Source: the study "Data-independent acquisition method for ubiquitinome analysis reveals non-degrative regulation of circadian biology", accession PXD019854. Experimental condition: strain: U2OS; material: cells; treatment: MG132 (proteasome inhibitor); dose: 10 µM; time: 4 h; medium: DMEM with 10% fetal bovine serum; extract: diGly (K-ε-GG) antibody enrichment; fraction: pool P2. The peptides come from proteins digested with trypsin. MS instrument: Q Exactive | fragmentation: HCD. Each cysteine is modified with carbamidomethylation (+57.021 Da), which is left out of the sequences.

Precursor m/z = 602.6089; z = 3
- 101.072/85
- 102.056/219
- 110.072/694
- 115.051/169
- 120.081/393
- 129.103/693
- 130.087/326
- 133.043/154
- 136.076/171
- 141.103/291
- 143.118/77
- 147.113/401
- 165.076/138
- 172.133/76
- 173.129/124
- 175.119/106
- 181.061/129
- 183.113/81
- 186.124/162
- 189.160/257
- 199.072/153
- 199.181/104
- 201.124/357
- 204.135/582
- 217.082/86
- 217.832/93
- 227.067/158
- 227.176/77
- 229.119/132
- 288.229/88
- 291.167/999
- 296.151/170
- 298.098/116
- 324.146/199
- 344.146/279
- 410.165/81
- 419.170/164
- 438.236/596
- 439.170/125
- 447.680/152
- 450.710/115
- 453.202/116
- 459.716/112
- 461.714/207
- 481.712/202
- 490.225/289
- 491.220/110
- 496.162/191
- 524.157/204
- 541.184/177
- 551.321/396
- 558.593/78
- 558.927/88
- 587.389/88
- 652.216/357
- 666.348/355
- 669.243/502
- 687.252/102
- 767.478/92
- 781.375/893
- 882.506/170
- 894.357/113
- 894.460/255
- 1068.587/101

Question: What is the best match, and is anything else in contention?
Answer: EDCHQK(+114.04)IDDLFSGK, secure

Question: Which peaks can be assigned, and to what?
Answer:
101.072,imm. Q
102.056,a1
110.072,imm. H
120.081,imm. F
129.103,y1-18
130.087,y1-17
133.043,imm. C(cam)
147.113,y1
186.124,y2-18
201.124,internal ID-28
204.135,y2
217.082,a2
227.067,b2-18
229.119,internal ID
291.167,y3
298.098,internal CH
344.146,internal IDD
438.236,y4
447.680,b6-18^2+
524.157,b4-18
541.184,internal DCHQ
551.321,y5
652.216,b5-18
666.348,y6
781.375,y7
894.357,b6-18
894.460,y8

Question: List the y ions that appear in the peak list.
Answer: y1, y2, y3, y4, y5, y6, y7 and y8.

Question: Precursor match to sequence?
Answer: The error is -0.1 ppm, given a calculated m/z of 602.6089.

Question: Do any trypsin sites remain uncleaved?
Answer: No.

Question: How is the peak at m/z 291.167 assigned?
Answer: The identity of the m/z 291.167 peak is y3: the last 3 residues (SGK), charge 1+.